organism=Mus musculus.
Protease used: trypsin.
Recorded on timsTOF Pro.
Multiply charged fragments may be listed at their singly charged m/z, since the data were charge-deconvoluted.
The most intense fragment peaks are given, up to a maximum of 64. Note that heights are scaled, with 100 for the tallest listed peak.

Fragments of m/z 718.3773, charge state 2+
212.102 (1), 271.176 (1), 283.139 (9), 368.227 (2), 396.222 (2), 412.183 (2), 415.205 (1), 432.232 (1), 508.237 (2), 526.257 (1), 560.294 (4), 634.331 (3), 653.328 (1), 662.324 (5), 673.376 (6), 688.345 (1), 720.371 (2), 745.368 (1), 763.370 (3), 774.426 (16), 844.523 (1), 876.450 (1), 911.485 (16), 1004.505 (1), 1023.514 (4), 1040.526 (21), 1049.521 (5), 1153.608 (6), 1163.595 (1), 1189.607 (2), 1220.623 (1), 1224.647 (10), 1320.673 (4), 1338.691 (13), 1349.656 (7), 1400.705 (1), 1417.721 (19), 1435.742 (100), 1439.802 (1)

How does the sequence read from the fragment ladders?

Charge 2+ and m/z 718.3773 put the neutral mass of the precursor at 1434.740 Da.

y series, C-terminal end first, starting from the mass of water plus a proton (19.018):
y? 432.232: +413.214 = an unresolved gap
y? 560.294: +128.062 = Q
y? 673.376: +113.082 = L/I
y? 774.426: +101.050 = T
y? 911.485: +137.059 = H
y? 1040.526: +129.041 = E
y? 1153.608: +113.082 = L/I
y? 1224.647: +71.039 = A
y? 1338.691: +114.044 = N
Beyond the last y ion, up to the whole peptide (MH+): 97.06 = P

b fragments, read from the N-terminus, starting with one proton (1.007):
b2 212.102: +211.095 = a gap that fits N + P (order open)
b3 283.139: +71.037 = A
b4 396.222: +113.083 = L/I
b6 662.324: +266.102 = a gap that fits E + H (order open)
b7 763.370: +101.046 = T
b8 876.450: +113.080 = L/I
b9 1004.505: +128.055 = Q
Difference between MH+ less water and the last b ion: 413.23 = an unresolved gap

From these steps alone: PNALEHTLQ(413.214 Da). Any L could be I.

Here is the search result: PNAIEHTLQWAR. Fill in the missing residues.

413.214: WAR, 413.218 by calculation
Calculated mass 1434.737 Da; observed 1434.740 Da.

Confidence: 0.99
Labelled peaks:
b2 212.102
b3 283.139
a4 368.227
b4 396.222
y3-NH3 415.205
y3 432.232
b5-NH3 508.237
y4 560.294
a6 634.331
b6 662.324
y5 673.376
b7-H2O 745.368
b7 763.370
y6 774.426
b8 876.450
y7 911.485
b9 1004.505
y8 1040.526
y9 1153.608
y10 1224.647
y11-H2O 1320.673
y11 1338.691
prec 1435.742